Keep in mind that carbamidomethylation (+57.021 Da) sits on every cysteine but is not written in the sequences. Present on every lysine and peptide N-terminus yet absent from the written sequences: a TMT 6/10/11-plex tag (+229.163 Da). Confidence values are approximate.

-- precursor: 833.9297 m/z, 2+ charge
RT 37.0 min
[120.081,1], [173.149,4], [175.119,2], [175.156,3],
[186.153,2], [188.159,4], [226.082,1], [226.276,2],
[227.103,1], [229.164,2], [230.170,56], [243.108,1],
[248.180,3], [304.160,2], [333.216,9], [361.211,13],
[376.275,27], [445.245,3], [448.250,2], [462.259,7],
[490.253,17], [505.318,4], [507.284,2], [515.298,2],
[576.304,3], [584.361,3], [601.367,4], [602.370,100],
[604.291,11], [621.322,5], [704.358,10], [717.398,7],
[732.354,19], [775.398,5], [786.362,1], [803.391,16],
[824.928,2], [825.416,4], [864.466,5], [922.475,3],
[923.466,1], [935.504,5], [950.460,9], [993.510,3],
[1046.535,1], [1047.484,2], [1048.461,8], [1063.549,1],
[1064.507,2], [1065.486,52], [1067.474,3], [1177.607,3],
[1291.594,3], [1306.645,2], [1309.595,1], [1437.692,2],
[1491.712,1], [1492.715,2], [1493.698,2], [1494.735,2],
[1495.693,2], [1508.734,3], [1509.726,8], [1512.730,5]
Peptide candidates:
1) MENQAFDPEK: 99%
PTMs: only the fixed ones
Chemical formula: C67[13C]8H117N15[15N]2O23S
Calculated monoisotopic mass: 1665.8438 Da
Cleavages seen: 9 of 9
Organism: Homo sapiens
Precursor neutral mass: 1665.845 Da
Marked peaks: 120.081 = imm. F, 227.103 = internal PE, 230.170 = intact tag, 243.108 = internal NQ, 333.216 = a1+, 361.211 = b1+, 376.275 = y1+, 462.259 = a2+, 490.253 = b2+, 505.318 = y2+, 576.304 = a3+, 584.361 = y3-H2O+, 602.370 = y3+, 604.291 = b3+, 704.358 = a4+, 717.398 = y4+, 732.354 = b4+, 775.398 = a5+, 786.362 = b5-NH3+, 803.391 = b5+, 824.928 = precursor-H2O++, 825.416 = precursor-NH3++, 864.466 = y5+, 935.504 = y6+, 950.460 = b6+, 1046.535 = y7-NH3+, 1047.484 = b7-H2O+, 1048.461 = b7-NH3+, 1065.486 = b7+, 1177.607 = y8+, 1306.645 = y9+

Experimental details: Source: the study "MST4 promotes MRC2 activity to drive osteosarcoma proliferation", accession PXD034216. The analysed material came from Homo sapiens. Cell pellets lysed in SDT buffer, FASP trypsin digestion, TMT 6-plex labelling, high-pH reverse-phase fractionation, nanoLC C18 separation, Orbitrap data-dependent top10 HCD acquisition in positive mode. Recorded for this sample: strain: SaOS-2; material: osteosarcoma cells; tmt mix: MST4 overexpression and empty vector control, three replicates each. The enzyme used for digestion was trypsin. Fragmentation was carried out by HCD, with Orbitrap Fusion as the instrument.